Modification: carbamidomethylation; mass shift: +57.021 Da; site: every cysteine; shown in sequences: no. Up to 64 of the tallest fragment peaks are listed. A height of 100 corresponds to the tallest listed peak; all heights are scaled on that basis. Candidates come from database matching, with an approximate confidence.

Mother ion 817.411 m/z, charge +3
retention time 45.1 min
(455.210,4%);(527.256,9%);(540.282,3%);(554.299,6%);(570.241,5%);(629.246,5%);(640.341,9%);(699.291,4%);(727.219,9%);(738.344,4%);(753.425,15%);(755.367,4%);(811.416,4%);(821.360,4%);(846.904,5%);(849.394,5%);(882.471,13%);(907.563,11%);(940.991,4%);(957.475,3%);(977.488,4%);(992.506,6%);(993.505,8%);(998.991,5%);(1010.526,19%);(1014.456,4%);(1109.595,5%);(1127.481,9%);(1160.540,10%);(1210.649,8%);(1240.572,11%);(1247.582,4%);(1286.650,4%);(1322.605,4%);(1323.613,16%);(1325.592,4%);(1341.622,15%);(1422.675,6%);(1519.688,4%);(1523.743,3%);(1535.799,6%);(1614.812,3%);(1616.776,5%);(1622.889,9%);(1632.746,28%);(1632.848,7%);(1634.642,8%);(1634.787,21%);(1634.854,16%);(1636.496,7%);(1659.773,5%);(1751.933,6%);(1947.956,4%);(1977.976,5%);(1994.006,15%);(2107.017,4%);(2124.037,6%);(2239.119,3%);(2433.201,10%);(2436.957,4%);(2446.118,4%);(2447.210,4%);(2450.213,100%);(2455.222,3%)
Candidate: [Gln->pyro-Glu]-QTLEDEEGKNITVQEILDQHK - 99%
Elemental formula: C104H168N28O40; Calculated monoisotopic mass: 2449.1973 Da; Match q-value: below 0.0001; Precursor neutral mass: 2449.211 Da; Residues whose order the peaks leave open: Q1-E4, G8-N10, D18-K21
Fragment annotation:
- 527.256: y4
- 640.341: y5
- 753.425: y6
- 882.471: y7
- 1010.526: y8
- 1109.595: y9
- 1210.649: y10
- 1622.889: y14
- 1751.933: y15
- 940.991: y16++
- 455.210: b4
- 570.241: b5
- 699.291: b6
- 1127.481: b10
- 1240.572: b11
- 1341.622: b12
- 849.394: b15++
- 992.506: y8-H2O
- 993.505: y8-NH3
- 1977.976: y17-H2O
- 2107.017: y18-H2O
- 1323.613: b12-H2O
- 1422.675: b13-H2O
- 2450.213: precursor

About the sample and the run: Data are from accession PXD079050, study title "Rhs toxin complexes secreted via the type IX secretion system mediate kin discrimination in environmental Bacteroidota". The sample originates from Chryseobacterium nematophagum. Conditions of this sample: material: culture supernatant (secreted proteins); time: overnight culture; extract: TCA precipitation. The proteins had been digested by trypsin. Acquisition instrument: timsTOF HT.